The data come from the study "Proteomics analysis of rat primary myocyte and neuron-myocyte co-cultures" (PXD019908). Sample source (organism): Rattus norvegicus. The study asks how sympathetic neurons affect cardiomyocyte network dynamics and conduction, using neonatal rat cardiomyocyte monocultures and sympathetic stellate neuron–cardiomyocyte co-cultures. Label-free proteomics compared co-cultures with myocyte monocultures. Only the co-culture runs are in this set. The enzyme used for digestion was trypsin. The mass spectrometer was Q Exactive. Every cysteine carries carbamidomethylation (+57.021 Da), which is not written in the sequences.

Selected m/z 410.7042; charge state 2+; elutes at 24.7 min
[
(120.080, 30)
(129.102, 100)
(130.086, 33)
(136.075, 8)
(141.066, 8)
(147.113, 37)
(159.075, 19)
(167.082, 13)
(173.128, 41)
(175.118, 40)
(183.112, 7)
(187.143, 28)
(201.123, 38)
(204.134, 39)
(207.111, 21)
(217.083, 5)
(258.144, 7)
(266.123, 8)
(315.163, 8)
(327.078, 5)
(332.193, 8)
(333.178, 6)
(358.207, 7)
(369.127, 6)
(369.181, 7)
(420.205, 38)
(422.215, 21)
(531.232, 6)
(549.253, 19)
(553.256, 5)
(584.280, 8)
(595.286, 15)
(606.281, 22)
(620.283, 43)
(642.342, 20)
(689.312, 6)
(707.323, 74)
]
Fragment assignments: 147.113: y1 +K, 204.134: y2 +G, 333.178: y3 +E, 420.205: y4 +S, 549.253: y5 +E, 620.283: y6 +A, 707.323: y7 +S, 201.123: b2 +LS, 129.102: y1-H2O, 130.086: y1-NH3, 315.163: y3-H2O, 266.123: y5-H2O²⁺, 689.312: y7-H2O, 183.112: b2-H2O, 173.128: a2, 141.066: internal-SA-H2O, 159.075: internal-SA, 217.083: internal-ES
Best match: LSAESEGK (confidence 99%)
Modifications: none
Calculated mass: 819.3974 Da
Error: -4.3 ppm
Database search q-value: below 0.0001
Protein's organism: Rattus norvegicus
Residues whose order the peaks leave open: none